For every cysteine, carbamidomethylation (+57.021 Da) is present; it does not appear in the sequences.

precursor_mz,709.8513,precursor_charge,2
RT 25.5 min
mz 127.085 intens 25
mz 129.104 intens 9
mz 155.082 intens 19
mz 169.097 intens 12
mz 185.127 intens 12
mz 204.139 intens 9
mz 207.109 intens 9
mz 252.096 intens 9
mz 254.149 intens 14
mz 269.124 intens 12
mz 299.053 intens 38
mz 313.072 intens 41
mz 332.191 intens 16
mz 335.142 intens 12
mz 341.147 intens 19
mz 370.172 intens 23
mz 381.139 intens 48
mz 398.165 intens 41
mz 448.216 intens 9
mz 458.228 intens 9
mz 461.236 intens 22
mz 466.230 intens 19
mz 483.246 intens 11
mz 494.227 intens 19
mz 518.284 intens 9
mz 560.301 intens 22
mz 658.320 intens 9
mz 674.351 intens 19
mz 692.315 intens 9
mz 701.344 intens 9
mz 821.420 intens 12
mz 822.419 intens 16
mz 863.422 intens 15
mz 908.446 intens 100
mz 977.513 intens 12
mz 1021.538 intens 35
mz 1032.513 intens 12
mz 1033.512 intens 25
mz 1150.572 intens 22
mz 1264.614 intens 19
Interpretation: GPNEISFNVEQGK
Confidence in the match: almost certain, 99%
Formula: C61H95N17O22
Calculated mass: 1417.6838 Da
Intensity explained: 63%
Backbone bonds with an ion: 9 of 12
From protein: L-ascorbate oxidase homolog (LOC101492328, A0A1S2Y808)
Protein positions: 204-216
Neutral mass: 1417.688 Da
Stretches of unproven order: G1-P2, Q11-K13
Interpreted peaks:
332.191: y3
461.236: y4
560.301: y5
674.351: y6
821.420: y7
908.446: y8
1021.538: y9
1150.572: y10
1264.614: y11
155.082: b2
269.124: b3
398.165: b4
129.104: y1-H2O
252.096: b3-NH3
381.139: b4-NH3
494.227: b5-NH3
127.085: a2
370.172: a4
701.344: prec-NH3^2
341.147: int. PNE
448.216: int. SFNV

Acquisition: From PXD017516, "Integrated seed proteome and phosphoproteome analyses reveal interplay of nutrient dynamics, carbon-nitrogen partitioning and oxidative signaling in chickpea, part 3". The sample was taken from Cicer arietinum. The sample was digested using trypsin. Recorded on TripleTOF 6600.